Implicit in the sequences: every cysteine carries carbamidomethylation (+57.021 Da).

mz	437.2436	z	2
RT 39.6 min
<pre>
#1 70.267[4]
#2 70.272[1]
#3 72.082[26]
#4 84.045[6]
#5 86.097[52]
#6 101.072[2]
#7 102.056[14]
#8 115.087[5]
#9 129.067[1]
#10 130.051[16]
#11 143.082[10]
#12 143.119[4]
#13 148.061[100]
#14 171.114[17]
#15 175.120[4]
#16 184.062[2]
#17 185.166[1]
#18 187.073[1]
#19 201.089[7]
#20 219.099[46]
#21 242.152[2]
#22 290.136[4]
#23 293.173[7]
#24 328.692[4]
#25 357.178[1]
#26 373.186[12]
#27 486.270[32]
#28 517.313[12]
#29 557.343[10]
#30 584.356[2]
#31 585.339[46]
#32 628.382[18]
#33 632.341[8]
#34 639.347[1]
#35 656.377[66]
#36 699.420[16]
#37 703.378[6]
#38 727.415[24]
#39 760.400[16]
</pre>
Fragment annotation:
175.120	y1
517.313	y5
632.341	y6
703.378	y7
760.400	y8
171.114	b2
242.152	b3
357.178	b4
143.119	a2
72.082	V immonium
86.097	L/I immonium
Suggested sequence: LGADGSVVR (confidence 99%)
Modified residues: none
Formula: C36H64N12O13
Intensity explained: 24%
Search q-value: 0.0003
Stretches of unproven order: G5-V8
Likely also present: RTDLVAAE (2+, m/z 437.74): y1 148.061, y2 219.099, y3 290.136, b3 373.186, b4 486.270, b5 585.339, b6 656.377, b7 727.415

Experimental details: The protein sample was treated with trypsin for digestion. Mass spectrometer: Q Exactive.